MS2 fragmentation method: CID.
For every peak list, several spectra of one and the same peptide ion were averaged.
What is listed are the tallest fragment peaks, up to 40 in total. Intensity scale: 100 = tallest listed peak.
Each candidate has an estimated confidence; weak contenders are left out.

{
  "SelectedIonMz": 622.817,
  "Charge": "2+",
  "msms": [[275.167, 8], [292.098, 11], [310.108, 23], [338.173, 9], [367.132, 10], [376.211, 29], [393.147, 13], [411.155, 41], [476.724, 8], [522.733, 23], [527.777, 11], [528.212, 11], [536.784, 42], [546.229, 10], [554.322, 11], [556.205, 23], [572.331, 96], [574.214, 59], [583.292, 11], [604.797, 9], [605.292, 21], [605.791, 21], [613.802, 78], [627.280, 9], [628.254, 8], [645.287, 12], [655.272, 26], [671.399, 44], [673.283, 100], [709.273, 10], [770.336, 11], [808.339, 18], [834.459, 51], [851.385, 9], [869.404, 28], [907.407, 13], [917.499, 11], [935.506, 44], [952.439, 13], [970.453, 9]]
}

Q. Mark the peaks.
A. {"275.167": "y2", "292.098": "b3-H2O", "310.108": "b3", "376.211": "y3", "393.147": "b4-H2O", "411.155": "b4", "476.724": "b9-H2O++", "527.777": "y9-H2O++", "536.784": "y9++", "546.229": "a5", "554.322": "y5-H2O", "556.205": "b5-H2O", "572.331": "y5", "574.214": "b5", "613.802": "prec-H2O++", "645.287": "a6", "655.272": "b6-H2O", "671.399": "y6", "673.283": "b6", "770.336": "b7", "834.459": "y7", "851.385": "b8-H2O", "869.404": "b8", "917.499": "y8-H2O", "935.506": "y8", "952.439": "b9-H2O", "970.453": "b9"}

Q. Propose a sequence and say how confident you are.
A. GDHTYVPVTQK
Assignment confidence: 99%
Other contenders: none in contention

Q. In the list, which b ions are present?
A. b3, b4, b5, b6, b7, b8 and b9.

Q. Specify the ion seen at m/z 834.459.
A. The signal at m/z 834.459 is annotated y7: the last 7 residues (YVPVTQK), charge 1+.

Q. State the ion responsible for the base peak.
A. It is b6 at m/z 673.283: the first 6 residues (GDHTYV), charge 1+.